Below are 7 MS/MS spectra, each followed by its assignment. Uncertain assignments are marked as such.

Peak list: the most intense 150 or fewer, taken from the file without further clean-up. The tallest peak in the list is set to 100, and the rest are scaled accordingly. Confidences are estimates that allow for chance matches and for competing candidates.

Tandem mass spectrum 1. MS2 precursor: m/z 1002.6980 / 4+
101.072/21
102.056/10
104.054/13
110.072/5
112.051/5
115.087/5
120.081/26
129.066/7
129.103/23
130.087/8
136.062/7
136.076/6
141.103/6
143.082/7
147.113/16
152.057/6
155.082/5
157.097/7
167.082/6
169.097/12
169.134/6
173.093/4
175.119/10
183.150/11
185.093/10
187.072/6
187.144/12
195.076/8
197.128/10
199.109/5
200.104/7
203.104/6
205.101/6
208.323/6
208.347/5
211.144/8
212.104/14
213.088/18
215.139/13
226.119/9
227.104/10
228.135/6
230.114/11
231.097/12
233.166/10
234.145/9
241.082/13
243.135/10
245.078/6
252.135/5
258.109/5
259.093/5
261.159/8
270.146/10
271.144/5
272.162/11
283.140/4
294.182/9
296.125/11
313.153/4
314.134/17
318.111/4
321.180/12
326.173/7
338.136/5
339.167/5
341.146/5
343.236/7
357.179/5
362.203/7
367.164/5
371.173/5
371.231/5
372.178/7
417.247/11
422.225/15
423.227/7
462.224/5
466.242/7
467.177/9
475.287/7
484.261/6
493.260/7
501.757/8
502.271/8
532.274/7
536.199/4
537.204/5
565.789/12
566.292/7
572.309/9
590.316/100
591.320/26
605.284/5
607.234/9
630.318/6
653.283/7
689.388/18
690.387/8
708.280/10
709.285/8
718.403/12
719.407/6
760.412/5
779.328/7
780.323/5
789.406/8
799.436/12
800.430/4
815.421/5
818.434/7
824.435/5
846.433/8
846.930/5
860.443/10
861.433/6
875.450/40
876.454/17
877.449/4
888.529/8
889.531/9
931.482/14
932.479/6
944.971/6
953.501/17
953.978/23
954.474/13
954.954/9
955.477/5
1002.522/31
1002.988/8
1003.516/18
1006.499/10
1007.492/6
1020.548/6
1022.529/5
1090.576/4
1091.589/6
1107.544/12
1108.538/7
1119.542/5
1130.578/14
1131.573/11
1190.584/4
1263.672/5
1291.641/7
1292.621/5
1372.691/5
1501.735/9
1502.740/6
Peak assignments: none made
Top candidate: unassigned

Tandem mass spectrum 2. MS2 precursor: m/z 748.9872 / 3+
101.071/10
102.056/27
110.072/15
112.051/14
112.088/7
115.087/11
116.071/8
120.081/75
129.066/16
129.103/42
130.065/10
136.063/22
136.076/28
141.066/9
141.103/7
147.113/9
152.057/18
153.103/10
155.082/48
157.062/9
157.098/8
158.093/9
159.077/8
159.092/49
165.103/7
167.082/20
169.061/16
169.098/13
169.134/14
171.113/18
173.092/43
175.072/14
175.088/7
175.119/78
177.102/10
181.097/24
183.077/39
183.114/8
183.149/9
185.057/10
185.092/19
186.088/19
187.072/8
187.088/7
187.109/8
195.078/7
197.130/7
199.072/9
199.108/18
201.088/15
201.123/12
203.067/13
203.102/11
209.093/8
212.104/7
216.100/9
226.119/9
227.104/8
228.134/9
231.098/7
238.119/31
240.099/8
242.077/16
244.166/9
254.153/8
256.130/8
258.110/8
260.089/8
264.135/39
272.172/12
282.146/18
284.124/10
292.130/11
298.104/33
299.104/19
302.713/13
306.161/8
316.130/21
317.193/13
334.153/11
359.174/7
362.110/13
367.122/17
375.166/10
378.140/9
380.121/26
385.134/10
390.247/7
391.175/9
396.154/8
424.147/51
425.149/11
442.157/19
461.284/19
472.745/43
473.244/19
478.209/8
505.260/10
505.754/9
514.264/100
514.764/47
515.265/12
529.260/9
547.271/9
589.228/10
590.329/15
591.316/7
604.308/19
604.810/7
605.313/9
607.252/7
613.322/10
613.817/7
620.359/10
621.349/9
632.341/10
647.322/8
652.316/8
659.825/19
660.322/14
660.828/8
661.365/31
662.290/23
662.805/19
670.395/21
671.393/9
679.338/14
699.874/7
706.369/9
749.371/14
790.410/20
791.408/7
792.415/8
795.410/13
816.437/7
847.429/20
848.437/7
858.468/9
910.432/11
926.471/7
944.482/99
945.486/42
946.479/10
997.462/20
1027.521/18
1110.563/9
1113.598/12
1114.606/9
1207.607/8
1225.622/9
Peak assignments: 102.056 (a1+), 112.088 (imm R-NH3), 120.081 (imm F), 141.066 (internal AS-H2O), 155.082 (internal PG), 158.093 (y1-NH3+), 159.077 (internal AS), 159.092 (imm W), 171.113 (internal PT-CO), 173.092 (a2+), 175.072 (internal DS-CO), 175.119 (y1+), 181.097 (internal PT-H2O), 183.077 (b2-H2O+), 185.057 (internal DS-H2O), 187.072 (internal AD), 199.108 (internal PT), 201.088 (b2+), 203.067 (internal DS), 209.093 (internal EP-H2O), 227.104 (internal EP), 240.099 (internal GEA-H2O), 242.077 (internal DSG-H2O), 258.110 (internal GEA), 260.089 (internal DSG), 284.124 (internal PGE), 292.130 (internal SGF), 298.104 (b3-H2O+), 306.161 (internal FW-CO), 316.130 (internal WE), 334.153 (internal FW), 362.110 (internal PTT[+79.9663]-H2O), 380.121 (internal PTT[+79.9663]), 385.134 (b4-H2O+), 390.247 (y3+), 391.175 (internal GFW), 442.157 (b5-H2O+), 461.284 (y4+), 472.745 (y9++), 473.244 (y9++ isotope), 478.209 (internal SGFW), 514.264 (y10-H3PO4++), 514.764 (y10-H3PO4++ isotope), 515.265 (y10-H3PO4++ 2nd isotope), 589.228 (b6-H2O+), 590.329 (y5+), 661.365 (y6+), 790.410 (y7+), 791.408 (y7+ isotope), 847.429 (y8+), 848.437 (y8+ isotope), 926.471 (y9-H2O+), 944.482 (y9+), 945.486 (y9+ isotope), 946.479 (y9+ 2nd isotope), 1027.521 (y10-H3PO4+), 1225.622 (y12-H3PO4+)
Top candidate: EADSGFWEPTT[+79.9663]PGEAEASKR - very high, 98%

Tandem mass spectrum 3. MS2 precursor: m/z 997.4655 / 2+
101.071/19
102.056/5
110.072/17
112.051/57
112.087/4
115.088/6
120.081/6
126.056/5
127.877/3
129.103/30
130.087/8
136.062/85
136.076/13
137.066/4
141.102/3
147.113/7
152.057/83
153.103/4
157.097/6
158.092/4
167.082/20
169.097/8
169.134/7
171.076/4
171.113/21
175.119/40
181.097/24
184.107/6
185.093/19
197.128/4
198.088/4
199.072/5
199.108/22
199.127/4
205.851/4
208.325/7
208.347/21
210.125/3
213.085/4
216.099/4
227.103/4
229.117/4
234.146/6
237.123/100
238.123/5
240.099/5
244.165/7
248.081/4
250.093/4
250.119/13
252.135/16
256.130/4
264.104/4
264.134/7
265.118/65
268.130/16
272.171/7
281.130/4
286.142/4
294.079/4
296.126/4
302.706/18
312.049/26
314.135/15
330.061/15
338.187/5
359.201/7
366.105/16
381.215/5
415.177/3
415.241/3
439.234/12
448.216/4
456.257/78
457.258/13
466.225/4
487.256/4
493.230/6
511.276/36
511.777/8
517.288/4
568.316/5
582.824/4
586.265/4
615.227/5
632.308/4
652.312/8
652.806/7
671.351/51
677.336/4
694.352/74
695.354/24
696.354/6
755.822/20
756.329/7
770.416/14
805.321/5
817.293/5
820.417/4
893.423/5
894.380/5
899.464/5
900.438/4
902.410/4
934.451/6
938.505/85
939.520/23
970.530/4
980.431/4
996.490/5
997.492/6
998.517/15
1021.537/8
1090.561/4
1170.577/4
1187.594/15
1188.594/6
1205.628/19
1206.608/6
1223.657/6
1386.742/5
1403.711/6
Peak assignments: 101.071 (imm Q), 112.087 (imm R-NH3), 136.076 (imm Y), 158.092 (y1-NH3+), 175.119 (y1+), 237.123 (a2+), 238.123 (a2+ isotope), 265.118 (b2+), 268.130 (internal TPS-H2O), 286.142 (internal TPS), 296.126 (internal DPT-H2O), 314.135 (internal DPT), 359.201 (y3+), 366.105 (internal PST[+79.9663]), 439.234 (y4-NH3+), 456.257 (y4+), 457.258 (y4+ isotope), 493.230 (b4+), 511.276 (y10-H3PO4++), 511.777 (y10-H3PO4++ isotope), 652.312 (y12++), 652.806 (y12++ isotope), 671.351 (y6+), 770.416 (y7+), 938.505 (y9+), 939.520 (y9+ isotope), 1021.537 (y10-H3PO4+), 1205.628 (y12-H3PO4+), 1403.711 (y14-H3PO4+)
Top candidate: TYIDPTPST[+79.9663]PAVSQPPSR - moderate, 75% / TYIDPT[+79.9663]PSTPAVSQPPSR - very low, 15%

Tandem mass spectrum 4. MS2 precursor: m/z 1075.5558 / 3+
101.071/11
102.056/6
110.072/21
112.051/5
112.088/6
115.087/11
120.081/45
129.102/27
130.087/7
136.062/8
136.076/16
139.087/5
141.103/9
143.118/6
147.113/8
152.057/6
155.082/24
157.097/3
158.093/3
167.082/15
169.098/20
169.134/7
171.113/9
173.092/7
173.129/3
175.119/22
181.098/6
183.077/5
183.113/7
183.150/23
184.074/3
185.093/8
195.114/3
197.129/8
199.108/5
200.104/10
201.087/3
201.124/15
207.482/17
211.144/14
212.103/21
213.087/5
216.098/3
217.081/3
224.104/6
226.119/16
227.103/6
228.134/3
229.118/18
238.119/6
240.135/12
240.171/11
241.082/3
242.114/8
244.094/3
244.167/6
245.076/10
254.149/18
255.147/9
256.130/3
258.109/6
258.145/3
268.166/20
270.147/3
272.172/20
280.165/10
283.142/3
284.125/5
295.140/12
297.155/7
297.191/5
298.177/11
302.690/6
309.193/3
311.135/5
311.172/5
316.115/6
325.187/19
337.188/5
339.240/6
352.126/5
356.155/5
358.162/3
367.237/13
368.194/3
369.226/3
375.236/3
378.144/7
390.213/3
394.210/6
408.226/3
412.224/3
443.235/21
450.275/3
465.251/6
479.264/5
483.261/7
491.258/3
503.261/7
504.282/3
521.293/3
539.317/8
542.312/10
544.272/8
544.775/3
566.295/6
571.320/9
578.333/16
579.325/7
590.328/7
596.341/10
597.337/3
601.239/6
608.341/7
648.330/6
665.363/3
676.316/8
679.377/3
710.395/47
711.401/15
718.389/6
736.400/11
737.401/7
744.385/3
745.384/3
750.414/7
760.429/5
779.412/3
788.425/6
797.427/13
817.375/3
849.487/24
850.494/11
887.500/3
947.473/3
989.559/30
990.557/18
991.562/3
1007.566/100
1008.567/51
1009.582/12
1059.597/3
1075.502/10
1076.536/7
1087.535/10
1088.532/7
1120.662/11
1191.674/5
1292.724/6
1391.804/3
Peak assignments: none made
Top candidate: unidentified

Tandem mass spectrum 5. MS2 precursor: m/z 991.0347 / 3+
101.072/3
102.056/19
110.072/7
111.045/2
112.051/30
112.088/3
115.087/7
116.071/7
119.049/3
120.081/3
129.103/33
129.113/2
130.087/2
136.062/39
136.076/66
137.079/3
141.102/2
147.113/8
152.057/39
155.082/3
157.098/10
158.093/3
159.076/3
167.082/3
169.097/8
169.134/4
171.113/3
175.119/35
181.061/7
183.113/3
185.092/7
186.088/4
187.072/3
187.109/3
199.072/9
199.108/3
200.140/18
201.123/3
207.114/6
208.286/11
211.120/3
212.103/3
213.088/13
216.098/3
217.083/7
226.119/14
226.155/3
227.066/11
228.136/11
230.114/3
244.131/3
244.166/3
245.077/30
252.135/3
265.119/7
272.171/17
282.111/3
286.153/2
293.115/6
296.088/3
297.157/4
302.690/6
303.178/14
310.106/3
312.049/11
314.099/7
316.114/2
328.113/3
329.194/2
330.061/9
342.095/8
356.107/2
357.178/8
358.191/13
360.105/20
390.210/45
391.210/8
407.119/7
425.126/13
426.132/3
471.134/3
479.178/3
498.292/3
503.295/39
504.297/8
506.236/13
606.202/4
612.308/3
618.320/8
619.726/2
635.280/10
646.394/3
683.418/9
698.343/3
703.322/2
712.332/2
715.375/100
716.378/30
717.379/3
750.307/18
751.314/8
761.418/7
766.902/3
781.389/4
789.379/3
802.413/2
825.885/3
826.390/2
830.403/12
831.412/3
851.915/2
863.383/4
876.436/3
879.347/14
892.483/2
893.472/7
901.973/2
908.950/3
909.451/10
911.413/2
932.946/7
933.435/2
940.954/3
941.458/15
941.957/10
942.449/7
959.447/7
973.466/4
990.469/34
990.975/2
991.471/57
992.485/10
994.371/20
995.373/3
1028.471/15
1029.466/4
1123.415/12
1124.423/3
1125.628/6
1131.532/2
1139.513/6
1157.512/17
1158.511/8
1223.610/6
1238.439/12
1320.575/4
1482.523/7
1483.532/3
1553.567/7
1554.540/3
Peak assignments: 101.072 (imm Q), 102.056 (imm E), 112.088 (imm R-NH3), 129.113 (imm R), 136.076 (imm Y), 137.079 (imm Y isotope), 158.093 (y1-NH3+), 159.076 (internal DA-CO), 175.119 (y1+), 183.113 (internal LS-H2O), 185.092 (internal DP-CO), 187.072 (internal DA), 201.123 (internal LS), 211.120 (b2-NH3+), 213.088 (internal DP), 216.098 (internal SQ), 217.083 (internal DE-CO), 227.066 (internal DE-H2O), 245.077 (internal DE), 265.119 (internal YE-CO), 286.153 (y2-NH3+), 293.115 (internal YE), 303.178 (y2+), 316.114 (internal EDA), 328.113 (internal DPD), 342.095 (internal DED-H2O), 358.191 (y6++), 360.105 (internal DED), 390.210 (y3+), 391.210 (y3+ isotope), 479.178 (internal EDAY), 503.295 (y4+), 504.297 (y4+ isotope), 506.236 (b4+), 618.320 (y5+), 619.726 (b10++), 635.280 (b5+), 698.343 (y6-NH3+), 715.375 (y6+), 716.378 (y6+ isotope), 717.379 (y6+ 2nd isotope), 750.307 (b6+), 751.314 (b6+ isotope), 830.403 (y7+), 831.412 (y7+ isotope), 879.347 (b7+), 959.447 (y8+), 994.371 (b8+), 995.373 (b8+ isotope), 1028.471 (y9-H3PO4+), 1029.466 (y9-H3PO4+ isotope), 1123.415 (b9+), 1124.423 (b9+ isotope), 1157.512 (y10-H3PO4+), 1158.511 (y10-H3PO4+ isotope), 1238.439 (b10+), 1320.575 (y11-H3PO4+), 1482.523 (b12+), 1483.532 (b12+ isotope), 1553.567 (b13+)
Top candidate: ARYDEDEDEDEDAYES[+79.9663]EDPDLSQR - very high, 99%

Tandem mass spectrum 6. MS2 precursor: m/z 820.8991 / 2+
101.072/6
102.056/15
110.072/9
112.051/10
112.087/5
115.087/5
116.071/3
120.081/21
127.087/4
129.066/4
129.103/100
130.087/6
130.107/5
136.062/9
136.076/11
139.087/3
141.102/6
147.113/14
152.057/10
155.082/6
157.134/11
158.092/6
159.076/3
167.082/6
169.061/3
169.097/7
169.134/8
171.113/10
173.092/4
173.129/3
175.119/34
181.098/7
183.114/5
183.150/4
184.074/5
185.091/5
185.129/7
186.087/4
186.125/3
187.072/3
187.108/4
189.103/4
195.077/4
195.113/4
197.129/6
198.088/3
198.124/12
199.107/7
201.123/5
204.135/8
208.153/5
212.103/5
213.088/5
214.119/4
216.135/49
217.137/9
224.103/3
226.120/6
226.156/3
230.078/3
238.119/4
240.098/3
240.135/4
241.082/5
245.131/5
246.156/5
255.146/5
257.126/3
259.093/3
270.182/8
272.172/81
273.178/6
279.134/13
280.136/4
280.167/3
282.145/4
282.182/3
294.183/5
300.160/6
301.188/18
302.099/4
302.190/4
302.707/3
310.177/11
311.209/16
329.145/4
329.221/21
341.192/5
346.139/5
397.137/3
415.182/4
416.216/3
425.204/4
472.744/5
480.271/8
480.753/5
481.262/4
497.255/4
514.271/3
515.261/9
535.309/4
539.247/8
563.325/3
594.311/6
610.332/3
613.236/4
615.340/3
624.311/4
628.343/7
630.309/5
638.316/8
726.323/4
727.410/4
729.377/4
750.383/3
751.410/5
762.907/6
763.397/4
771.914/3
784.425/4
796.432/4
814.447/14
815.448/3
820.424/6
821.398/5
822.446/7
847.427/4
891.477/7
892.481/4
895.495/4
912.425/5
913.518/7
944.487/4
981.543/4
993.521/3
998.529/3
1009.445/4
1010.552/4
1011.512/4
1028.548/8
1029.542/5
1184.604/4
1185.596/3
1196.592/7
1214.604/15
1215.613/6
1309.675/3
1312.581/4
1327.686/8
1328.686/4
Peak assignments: 102.056 (imm E), 112.087 (imm R-NH3), 158.092 (y1-NH3+), 175.119 (y1+), 198.124 (b2-H2O+), 199.107 (b2-NH3+), 216.135 (b2+), 217.137 (b2+ isotope), 255.146 (y2-NH3+), 272.172 (y2+), 273.178 (y2+ isotope), 282.145 (internal IGE-H2O), 300.160 (internal IGE), 302.099 (internal GED), 311.209 (b3-H2O+), 329.221 (b3+), 341.192 (y3-H3PO4+), 415.182 (internal IGED), 515.261 (y5-H3PO4+), 613.236 (y5+), 628.343 (y6-H3PO4+), 630.309 (b6+), 726.323 (y6+), 727.410 (y7-H3PO4+), 729.377 (b7+), 771.914 (prec-H3PO4++), 814.447 (y8-H3PO4+), 815.448 (y8-H3PO4+ isotope), 912.425 (y8+), 913.518 (y9-H3PO4+), 1010.552 (b10-H2O+), 1028.548 (b10+), 1029.542 (b10+ isotope), 1184.604 (b12-H2O+), 1185.596 (b12-H2O+ isotope), 1214.604 (y12-H3PO4+), 1215.613 (y12-H3PO4+ isotope), 1312.581 (y12+), 1327.686 (y13-H3PO4+), 1328.686 (y13-H3PO4+ isotope)
Top candidate: SKIGEDVSVISSS[+79.9663]PR - high, 90%

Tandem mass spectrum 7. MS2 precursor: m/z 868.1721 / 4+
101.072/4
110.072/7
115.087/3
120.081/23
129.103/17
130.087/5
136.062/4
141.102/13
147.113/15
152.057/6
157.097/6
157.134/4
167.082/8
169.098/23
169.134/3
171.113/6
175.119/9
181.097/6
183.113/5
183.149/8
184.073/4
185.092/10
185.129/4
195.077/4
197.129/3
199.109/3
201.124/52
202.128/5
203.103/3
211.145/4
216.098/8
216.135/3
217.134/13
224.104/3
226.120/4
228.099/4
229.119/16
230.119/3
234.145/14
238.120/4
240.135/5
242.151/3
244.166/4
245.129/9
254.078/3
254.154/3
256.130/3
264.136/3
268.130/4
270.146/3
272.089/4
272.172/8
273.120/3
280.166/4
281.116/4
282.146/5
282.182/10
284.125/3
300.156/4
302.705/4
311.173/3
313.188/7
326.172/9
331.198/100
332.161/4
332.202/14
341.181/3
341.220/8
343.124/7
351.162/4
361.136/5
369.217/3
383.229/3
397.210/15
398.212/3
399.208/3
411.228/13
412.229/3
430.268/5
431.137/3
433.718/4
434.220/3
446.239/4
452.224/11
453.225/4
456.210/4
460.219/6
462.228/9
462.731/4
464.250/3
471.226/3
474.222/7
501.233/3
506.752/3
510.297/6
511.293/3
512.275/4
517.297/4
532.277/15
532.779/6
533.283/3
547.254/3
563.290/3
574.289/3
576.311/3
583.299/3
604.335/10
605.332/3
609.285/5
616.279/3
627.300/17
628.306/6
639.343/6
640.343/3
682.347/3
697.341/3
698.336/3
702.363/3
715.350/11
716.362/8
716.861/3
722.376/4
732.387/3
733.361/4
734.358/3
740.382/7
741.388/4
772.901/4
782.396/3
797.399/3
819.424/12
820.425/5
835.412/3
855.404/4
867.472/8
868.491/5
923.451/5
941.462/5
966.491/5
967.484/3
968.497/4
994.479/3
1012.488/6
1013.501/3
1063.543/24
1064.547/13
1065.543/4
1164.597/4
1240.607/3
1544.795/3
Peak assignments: none made
Top candidate: no peptide assigned

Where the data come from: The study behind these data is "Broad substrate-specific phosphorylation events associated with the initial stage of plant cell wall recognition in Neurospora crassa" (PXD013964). The sample originates from Neurospora crassa. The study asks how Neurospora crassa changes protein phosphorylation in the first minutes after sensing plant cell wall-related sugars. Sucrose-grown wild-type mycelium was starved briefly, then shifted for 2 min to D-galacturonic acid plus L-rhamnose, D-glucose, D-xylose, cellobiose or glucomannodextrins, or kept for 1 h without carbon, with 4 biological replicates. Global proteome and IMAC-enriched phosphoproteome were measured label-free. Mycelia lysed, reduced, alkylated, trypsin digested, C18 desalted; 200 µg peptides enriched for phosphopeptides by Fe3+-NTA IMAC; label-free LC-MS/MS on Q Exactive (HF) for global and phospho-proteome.